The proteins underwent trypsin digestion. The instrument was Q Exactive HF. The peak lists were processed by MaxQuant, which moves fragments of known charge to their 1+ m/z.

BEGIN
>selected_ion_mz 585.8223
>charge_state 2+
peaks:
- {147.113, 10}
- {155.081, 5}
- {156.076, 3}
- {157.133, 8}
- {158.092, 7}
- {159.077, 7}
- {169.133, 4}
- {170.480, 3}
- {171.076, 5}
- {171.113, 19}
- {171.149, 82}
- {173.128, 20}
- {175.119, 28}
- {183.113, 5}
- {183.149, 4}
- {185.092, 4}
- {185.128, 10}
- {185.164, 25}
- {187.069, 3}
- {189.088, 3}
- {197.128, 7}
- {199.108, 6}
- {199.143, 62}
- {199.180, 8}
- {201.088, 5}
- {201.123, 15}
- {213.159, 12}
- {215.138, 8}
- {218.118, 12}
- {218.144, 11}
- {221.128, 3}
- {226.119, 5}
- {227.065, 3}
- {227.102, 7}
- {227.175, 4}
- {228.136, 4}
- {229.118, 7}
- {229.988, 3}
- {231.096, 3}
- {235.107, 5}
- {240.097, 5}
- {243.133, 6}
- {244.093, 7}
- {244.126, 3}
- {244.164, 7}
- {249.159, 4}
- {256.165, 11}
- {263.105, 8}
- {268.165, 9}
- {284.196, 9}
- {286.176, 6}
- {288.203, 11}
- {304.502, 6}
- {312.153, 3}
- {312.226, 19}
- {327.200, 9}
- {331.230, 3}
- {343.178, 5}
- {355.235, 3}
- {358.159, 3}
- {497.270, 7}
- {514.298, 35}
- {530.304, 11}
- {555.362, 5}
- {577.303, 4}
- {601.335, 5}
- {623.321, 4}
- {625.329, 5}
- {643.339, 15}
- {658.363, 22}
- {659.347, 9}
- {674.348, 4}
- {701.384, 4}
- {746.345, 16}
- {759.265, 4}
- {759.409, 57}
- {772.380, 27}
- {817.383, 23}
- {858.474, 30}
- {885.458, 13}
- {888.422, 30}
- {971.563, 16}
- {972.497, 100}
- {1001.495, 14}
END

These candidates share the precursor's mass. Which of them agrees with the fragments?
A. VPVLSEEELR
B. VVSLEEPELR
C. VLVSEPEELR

Option B: VVSLEEPELR. The b and y ion matches total 3 for A, 9 for B and 6 for C.

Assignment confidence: 0.99
Peak identities:
158.092 y1-NH3
171.149 a2
175.119 y1
199.143 b2
268.165 b3-H2O
286.176 b3
288.203 y2
497.270 y4-NH3
514.298 y4
577.303 prec-NH3++
625.329 y5-H2O
643.339 y5
772.380 y6
885.458 y7
972.497 y8